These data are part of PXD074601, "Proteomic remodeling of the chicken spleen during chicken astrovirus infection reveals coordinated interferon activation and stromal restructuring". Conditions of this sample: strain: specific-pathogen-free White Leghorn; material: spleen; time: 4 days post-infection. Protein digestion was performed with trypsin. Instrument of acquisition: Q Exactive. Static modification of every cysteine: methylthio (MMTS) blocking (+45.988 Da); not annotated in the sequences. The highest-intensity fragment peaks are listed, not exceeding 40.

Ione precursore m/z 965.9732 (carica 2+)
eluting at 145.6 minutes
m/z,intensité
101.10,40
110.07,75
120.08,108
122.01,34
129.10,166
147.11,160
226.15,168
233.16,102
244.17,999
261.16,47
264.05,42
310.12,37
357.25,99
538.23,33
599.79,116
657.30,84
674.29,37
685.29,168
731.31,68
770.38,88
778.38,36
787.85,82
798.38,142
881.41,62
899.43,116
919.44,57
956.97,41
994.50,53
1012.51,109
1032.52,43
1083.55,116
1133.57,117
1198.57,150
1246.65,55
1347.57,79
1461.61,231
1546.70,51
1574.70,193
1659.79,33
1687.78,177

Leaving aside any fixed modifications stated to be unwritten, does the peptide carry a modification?
Negative.

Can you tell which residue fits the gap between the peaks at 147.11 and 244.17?
gap=97.06; residue=proline (P); residue mass=97.05

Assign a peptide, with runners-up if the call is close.
#1 FLDGDHLTLADCNLLPK (prob. 99%)

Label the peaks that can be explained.
* 110.07 = immonium H
* 120.08 = immonium F
* 129.10 = y1-H2O
* 147.11 = y1
* 226.15 = y2-H2O
* 233.16 = a2
* 244.17 = y2
* 261.16 = b2
* 264.05 = internal CN
* 357.25 = y3
* 599.79 = b11^2
* 657.30 = a6
* 674.29 = b12^2
* 685.29 = b6
* 731.31 = b13^2
* 770.38 = a7
* 778.38 = y14^2
* 787.85 = b14^2
* 798.38 = b7
* 881.41 = b8-H2O
* 899.43 = b8
* 919.44 = y8
* 956.97 = precursor-H2O^2
* 994.50 = b9-H2O
* 1012.51 = b9
* 1032.52 = y9
* 1083.55 = b10
* 1133.57 = y10
* 1198.57 = b11
* 1246.65 = y11
* 1347.57 = b12
* 1461.61 = b13
* 1546.70 = a14
* 1574.70 = b14
* 1659.79 = a15
* 1687.78 = b15